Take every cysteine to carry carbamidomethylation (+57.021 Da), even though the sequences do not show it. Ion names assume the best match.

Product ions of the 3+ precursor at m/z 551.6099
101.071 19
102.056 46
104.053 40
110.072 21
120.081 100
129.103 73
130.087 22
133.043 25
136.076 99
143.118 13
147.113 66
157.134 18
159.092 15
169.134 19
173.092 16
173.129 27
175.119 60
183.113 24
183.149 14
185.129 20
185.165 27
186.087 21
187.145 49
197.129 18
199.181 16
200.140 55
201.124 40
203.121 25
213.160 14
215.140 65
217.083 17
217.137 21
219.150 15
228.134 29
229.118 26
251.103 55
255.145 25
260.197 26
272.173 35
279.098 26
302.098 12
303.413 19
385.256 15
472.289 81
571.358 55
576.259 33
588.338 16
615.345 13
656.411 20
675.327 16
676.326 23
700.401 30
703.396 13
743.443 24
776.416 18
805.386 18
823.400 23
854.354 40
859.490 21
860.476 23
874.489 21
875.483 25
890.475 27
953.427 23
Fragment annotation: {"imm. E": 102.06, "imm. H": 110.07, "y1": 175.12, "b2": 217.08, "y4-17^2+": 228.13, "y2-17": 255.15, "y2": 272.17, "y3": 385.26, "y4": 472.29, "y5": 571.36, "y6": 700.40, "b7": 854.35, "b8": 953.43}
Likeliest peptide: SELHEEEVEVSLPR
Assignment confidence: very strong, 99%
Molecular formula: C70H113N19O27
Error: +1.5 ppm
Bond coverage: 8 of 13
Protein: Serpin I2 (Serpini2, Q9JK88)
Location: 276-289
Taxon: Mus musculus
Order taken from the database: S1-E2, L3-E7

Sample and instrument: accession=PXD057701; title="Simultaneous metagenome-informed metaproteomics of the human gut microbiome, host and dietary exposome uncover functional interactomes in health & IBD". Species in the dataset: Homo sapiens and Mus musculus. Enzymatic digestion was performed using trypsin. MS/MS fragmentation: HCD.